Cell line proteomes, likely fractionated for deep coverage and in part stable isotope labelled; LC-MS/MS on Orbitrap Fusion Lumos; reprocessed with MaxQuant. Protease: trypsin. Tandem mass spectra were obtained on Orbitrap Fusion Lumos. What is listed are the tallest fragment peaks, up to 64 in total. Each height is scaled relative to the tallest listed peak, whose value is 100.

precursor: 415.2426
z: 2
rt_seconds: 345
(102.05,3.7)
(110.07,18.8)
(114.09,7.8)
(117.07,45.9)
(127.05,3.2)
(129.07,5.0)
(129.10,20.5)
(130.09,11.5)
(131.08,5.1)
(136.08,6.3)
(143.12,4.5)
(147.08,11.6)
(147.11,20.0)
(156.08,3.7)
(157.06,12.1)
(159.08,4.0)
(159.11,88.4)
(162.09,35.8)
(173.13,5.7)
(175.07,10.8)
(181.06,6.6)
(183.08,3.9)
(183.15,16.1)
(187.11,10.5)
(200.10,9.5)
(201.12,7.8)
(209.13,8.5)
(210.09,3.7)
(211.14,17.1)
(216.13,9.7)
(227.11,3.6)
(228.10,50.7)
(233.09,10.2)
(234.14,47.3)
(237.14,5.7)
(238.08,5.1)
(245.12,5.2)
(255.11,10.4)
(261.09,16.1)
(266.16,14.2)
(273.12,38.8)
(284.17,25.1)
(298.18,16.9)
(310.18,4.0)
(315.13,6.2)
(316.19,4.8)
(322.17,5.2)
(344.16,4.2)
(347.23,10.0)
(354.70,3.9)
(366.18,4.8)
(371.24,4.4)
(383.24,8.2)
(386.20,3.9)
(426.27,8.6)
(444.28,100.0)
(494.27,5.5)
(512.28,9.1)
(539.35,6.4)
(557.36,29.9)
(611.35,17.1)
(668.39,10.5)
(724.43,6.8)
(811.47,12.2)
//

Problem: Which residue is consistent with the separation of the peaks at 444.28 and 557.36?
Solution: It works out to 113.08, which fits leucine or isoleucine (L/I) (residue mass 113.08).

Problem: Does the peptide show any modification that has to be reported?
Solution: Modifications to report: none.

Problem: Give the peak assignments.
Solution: 444.28 -> y4+, 273.12 -> b3+, 557.36 -> y5+, 129.10 -> y1-H2O+, 147.11 -> y1+, 298.18 -> internal-LPS, 130.09 -> y1-NH3+, 255.11 -> b3-H2O+, 347.23 -> y3+, 426.27 -> y4-H2O+, 539.35 -> y5-H2O+, 245.12 -> a3+, 131.08 -> a2+, 159.08 -> b2+, 386.20 -> b4+

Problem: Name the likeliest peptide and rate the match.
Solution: {"ASNLPSLK": "90%"}

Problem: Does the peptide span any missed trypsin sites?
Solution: It has none.

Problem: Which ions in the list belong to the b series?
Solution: b2, b3 and b4.

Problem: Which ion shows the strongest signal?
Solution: m/z 444.28, ion y4+, the last 4 residues (PSLK), charge 1+.

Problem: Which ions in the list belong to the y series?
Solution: y1, y3, y4 and y5.